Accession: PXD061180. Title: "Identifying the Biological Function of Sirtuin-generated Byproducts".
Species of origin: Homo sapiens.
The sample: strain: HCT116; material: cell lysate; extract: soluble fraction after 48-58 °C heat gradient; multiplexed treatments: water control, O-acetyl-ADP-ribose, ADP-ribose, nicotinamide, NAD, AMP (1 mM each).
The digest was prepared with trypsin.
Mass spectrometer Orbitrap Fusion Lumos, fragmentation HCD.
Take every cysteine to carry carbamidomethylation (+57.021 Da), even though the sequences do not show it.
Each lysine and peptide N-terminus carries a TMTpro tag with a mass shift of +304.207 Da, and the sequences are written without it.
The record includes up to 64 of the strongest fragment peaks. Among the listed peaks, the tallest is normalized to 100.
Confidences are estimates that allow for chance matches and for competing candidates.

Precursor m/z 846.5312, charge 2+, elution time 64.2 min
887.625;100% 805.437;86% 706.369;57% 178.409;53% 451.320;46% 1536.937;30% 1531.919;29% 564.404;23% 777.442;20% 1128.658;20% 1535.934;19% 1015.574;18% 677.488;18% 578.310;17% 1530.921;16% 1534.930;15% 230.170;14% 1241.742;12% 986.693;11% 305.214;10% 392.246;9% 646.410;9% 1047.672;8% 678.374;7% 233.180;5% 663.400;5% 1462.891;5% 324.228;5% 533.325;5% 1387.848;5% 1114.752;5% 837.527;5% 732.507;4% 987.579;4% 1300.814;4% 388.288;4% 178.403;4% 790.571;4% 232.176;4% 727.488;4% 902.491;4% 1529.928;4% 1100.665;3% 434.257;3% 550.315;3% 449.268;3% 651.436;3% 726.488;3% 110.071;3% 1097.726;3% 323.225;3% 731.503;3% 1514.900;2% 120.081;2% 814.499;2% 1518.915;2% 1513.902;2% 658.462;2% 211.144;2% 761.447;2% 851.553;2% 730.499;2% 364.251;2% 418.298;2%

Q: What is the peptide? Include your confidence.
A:
1) SGEQVPLLLK [very strong]

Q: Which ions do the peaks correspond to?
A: int PL 211.14, intact tag 305.21, int PLL 324.23, a1 364.25, b1 392.25, b2 449.27, y1 451.32, a3 550.32, y2 564.40, b3 578.31, y3 677.49, a4 678.37, b4 706.37, a5 777.44, y4 790.57, b5 805.44, precursor-H2O++ 837.53, y5 887.63, b6 902.49, y6 986.69, a7 987.58, b7 1015.57, y7-NH3 1097.73, a8 1100.67, y7 1114.75, b8 1128.66, b9 1241.74, y9 1300.81

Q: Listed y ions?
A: y1, y2, y3, y4, y5, y6, y7 and y9.